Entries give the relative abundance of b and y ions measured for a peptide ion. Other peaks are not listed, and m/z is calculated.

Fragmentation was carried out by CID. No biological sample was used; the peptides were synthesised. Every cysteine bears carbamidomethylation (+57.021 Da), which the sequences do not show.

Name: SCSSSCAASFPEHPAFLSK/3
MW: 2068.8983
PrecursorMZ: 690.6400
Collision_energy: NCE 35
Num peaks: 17
248.070 7 b2
335.102 2 b3
400.227 1 y7++
513.274 11 y9++
586.809 4 y10++
630.325 7 y11++
662.387 7 y6
665.843 7 y12++
669.197 2 b6
701.362 3 y13++
781.377 9 y14++
799.446 1 y7
824.893 13 y15++
868.409 22 y16++
898.303 1 b9
911.925 100 y17++
1025.542 7 y9

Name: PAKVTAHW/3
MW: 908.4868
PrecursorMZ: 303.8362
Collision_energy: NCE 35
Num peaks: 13
169.097 8 b2
198.634 2 b4++
205.097 28 y1
249.158 3 b5++
257.624 5 y4++
297.192 4 b3
342.156 2 y2
353.206 100 b7++
371.206 3 y6++
396.261 2 b4
406.724 37 y7++
413.193 7 y3
514.241 6 y4

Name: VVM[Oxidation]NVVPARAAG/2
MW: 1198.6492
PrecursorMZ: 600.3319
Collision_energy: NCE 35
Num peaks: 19
346.180 3 b3
374.215 2 y4
427.746 1 y9++
445.252 1 y5
460.222 6 b4
491.779 3 b9++
501.263 12 y10++
527.297 10 b10++
542.305 100 y6
550.798 2 y11++
559.291 42 b5
562.816 47 b11++
641.373 78 y7
658.359 37 b6
740.441 3 y8
826.449 2 b8
854.484 8 y9
982.550 1 b9
1001.520 2 y10

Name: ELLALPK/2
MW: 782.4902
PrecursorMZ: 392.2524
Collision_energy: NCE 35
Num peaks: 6
243.134 2 b2
244.166 39 y2
271.189 6 y5++
357.250 100 y3
428.287 17 y4
541.371 8 y5

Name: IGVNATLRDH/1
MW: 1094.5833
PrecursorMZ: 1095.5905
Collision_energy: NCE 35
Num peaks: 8
540.289 1 y4
556.309 2 b6
641.337 1 y5
669.393 2 b7
712.374 2 y6
825.494 18 b8
826.417 2 y7
940.521 100 b9

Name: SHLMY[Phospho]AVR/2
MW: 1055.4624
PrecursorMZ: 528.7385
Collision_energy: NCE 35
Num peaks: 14
175.119 3 y1
225.098 48 b2
274.187 2 y2
338.182 35 b3
345.224 3 y3
441.683 1 b7++
469.223 5 b4
485.222 17 y7++
588.254 15 y4
712.252 3 b5
719.295 59 y5
783.290 3 b6
832.379 100 y6
882.358 6 b7